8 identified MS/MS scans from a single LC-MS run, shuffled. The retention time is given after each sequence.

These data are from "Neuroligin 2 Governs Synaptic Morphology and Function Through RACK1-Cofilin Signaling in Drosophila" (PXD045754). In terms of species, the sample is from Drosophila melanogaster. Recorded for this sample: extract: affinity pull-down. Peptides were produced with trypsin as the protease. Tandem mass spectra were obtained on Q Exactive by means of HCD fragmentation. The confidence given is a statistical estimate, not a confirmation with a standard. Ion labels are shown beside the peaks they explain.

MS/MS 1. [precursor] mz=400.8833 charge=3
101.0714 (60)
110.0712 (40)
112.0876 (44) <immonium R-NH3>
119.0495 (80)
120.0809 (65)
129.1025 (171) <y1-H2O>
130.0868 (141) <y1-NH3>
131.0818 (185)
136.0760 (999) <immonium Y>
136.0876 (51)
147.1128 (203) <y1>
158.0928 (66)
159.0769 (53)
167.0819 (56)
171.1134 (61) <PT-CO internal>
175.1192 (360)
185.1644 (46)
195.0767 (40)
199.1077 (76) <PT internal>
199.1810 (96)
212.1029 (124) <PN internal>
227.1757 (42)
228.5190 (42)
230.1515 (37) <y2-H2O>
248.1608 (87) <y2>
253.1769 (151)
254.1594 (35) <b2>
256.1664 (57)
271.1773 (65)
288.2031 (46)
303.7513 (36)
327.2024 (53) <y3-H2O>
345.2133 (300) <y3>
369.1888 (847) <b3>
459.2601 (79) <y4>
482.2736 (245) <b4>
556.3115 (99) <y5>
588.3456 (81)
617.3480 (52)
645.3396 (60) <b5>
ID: RPDIYPNPTK
Reliability: very strong
Other contenders: none close
tR = 28.5 min

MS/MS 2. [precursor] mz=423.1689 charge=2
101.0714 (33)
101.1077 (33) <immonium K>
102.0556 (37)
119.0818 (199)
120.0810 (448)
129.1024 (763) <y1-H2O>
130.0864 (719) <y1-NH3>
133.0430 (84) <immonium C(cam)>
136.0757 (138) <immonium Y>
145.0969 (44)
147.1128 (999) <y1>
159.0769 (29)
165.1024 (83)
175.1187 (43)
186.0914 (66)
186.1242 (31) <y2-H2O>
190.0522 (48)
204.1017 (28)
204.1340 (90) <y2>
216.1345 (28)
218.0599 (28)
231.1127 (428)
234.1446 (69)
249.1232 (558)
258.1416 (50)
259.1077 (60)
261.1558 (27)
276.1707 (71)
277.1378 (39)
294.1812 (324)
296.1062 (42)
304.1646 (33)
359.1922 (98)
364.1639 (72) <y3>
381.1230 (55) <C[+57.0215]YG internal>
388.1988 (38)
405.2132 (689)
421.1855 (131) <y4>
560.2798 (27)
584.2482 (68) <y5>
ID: TC[+57.0215]YGC[+57.0215]GK
Reliability: very strong
Other contenders: none close
tR = 10.8 min

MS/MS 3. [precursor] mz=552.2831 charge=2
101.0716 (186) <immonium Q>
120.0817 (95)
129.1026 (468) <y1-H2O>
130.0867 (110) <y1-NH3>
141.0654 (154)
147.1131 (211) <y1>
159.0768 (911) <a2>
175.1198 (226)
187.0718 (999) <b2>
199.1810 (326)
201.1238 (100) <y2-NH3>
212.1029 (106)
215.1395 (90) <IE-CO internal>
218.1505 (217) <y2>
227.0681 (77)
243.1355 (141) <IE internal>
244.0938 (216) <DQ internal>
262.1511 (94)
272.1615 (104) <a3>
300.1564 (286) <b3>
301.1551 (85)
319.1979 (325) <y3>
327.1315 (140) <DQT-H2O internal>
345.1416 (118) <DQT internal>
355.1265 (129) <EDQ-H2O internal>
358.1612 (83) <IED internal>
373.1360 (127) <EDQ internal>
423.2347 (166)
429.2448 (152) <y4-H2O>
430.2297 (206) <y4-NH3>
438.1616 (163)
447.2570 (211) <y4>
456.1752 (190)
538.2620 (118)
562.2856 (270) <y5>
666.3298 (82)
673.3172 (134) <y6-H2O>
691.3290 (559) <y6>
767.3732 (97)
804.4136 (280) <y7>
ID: DALIEDQTAK
Reliability: very strong
Other contenders: none close
tR = 27.8 min

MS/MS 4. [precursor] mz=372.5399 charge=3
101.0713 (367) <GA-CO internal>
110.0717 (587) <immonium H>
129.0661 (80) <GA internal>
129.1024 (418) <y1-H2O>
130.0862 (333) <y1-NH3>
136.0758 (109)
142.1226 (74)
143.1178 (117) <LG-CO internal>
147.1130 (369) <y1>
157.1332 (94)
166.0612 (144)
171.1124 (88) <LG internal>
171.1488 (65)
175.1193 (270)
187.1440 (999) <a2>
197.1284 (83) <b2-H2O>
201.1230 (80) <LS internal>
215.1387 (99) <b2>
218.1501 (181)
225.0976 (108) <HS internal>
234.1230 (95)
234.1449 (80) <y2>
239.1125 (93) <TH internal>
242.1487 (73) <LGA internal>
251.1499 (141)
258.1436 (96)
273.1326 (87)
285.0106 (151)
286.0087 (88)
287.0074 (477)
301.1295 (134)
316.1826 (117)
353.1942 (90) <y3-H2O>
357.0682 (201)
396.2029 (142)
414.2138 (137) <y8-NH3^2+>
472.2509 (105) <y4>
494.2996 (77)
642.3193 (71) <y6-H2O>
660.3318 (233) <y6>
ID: TLGALSTTHSK
Reliability: very strong
Other contenders: none close
tR = 25.8 min

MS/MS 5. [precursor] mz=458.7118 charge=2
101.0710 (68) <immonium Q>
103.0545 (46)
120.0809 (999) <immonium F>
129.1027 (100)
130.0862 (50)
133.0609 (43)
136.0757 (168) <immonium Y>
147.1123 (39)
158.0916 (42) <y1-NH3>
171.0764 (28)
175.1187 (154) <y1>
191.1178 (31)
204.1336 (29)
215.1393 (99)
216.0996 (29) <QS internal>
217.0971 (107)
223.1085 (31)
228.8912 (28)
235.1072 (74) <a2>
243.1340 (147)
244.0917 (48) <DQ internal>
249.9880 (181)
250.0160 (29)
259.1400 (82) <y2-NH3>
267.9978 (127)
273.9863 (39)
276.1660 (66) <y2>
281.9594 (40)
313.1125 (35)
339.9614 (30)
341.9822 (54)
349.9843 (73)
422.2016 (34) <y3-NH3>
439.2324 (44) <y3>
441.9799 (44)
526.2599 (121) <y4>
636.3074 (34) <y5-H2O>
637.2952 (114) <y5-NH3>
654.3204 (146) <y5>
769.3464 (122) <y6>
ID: FDQSYTR
Reliability: very strong
Other contenders: none close
tR = 20.9 min

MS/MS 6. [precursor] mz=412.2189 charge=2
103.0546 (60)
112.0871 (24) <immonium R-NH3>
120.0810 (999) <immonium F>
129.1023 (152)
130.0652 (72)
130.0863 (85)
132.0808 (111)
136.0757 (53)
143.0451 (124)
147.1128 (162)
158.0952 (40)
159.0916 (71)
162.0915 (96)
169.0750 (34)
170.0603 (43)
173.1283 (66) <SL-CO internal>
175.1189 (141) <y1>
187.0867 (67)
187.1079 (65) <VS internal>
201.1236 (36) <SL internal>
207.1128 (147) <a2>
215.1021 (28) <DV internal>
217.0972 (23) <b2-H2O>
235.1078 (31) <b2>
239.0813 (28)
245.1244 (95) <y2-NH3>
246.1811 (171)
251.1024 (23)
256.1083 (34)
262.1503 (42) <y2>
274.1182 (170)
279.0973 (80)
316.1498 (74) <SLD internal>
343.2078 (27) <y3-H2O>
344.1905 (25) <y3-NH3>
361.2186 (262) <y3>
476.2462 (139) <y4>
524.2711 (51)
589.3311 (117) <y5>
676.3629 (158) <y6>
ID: FSLDVSR
Reliability: very strong
Other contenders: none close
tR = 42.9 min

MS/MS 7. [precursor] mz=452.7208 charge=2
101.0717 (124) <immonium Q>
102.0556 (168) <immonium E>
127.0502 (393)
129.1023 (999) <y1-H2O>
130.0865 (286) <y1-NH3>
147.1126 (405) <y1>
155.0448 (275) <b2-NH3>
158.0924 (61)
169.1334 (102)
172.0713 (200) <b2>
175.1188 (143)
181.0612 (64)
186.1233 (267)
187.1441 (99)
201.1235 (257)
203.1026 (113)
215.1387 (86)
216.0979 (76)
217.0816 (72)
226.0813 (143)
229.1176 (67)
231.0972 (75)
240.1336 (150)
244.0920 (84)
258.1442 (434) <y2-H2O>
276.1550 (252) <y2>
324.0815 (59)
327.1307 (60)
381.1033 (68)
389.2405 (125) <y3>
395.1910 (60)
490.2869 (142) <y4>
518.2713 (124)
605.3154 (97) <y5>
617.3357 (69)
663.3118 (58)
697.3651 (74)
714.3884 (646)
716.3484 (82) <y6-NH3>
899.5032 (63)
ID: GNQDTIEK
Reliability: very strong
Other contenders: none close
tR = 12.0 min

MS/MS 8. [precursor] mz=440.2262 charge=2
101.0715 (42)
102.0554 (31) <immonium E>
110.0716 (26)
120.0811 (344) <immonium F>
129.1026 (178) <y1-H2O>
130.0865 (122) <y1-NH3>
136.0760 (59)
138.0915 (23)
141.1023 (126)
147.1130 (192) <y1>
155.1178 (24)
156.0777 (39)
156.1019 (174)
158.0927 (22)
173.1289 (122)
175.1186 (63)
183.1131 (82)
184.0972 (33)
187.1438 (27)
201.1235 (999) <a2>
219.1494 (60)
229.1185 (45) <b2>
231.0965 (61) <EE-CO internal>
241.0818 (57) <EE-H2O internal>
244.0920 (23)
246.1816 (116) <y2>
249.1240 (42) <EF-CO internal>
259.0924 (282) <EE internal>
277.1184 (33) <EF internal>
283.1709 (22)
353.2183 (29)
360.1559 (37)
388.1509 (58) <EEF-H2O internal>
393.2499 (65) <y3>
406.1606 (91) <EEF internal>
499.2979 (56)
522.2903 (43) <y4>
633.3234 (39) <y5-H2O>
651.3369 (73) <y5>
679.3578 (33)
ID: DIEEFVK
Reliability: very strong
Other contenders: none close
tR = 44.6 min